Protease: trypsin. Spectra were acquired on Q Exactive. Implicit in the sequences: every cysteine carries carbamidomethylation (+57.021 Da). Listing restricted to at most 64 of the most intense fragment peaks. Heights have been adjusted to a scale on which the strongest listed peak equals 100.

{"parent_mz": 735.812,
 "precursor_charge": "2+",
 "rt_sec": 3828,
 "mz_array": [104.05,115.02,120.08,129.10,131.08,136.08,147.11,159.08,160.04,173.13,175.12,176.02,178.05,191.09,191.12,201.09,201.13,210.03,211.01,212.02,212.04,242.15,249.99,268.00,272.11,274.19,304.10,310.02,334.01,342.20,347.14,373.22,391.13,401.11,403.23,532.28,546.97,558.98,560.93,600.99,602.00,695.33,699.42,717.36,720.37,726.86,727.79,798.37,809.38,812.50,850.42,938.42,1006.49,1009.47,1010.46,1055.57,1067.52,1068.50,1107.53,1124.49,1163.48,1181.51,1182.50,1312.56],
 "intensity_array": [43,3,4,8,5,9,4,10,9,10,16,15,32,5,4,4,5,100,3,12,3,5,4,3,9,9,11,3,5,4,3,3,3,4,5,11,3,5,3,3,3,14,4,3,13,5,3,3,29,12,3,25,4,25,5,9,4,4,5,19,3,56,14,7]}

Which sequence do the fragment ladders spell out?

The neutral mass calculated from the precursor m/z 735.812 and charge 2+ is 1469.609 Da.

Take water plus a proton (19.018) as the start and read the y series from the C-terminus:
y1 175.12: +156.10 = R
y2 274.19: +99.07 = V
y3 403.23: +129.04 = E
y4 532.28: +129.05 = E
y5 695.33: +163.05 = Y
y6 809.38: +114.05 = N
y7 938.42: +129.04 = E
y8 1009.47: +71.05 = A
y9 1124.49: +115.02 = D
y10 1181.51: +57.02 = G
y11 1312.56: +131.05 = M
The gap from the last y ion to the whole peptide (MH+) is 158.06, which corresponds to a gap that could be A + S, or G + T

b-ion series, N-terminus onward, starting at 1.007 (a proton):
b2 159.08: +158.07 = a gap that could be A + S, or G + T
b4 347.14: +188.06 = a gap that could be G + M, or S + T

Reading, N- to C-terminus: <158.07>MGDAENYEEVR (unresolved stretches are given as masses).

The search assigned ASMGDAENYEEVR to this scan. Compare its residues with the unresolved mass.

AS weighs 158.069, for the gap of 158.07.
Peptide mass: 1469.609 Da (calculated).

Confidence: confident, 99%
Fragment matches:
- immonium M, 104.05
- a2, 131.08
- immonium Y, 136.08
- b2, 159.08
- y1, 175.12
- int(AE), 201.09
- b3-18, 272.11
- y2, 274.19
- int(MGD), 304.10
- b4, 347.14
- int(SMGD), 391.13
- y3, 403.23
- y4, 532.28
- y5, 695.33
- y6, 809.38
- y7, 938.42
- y8, 1009.47
- y9, 1124.49
- y10, 1181.51
- y11, 1312.56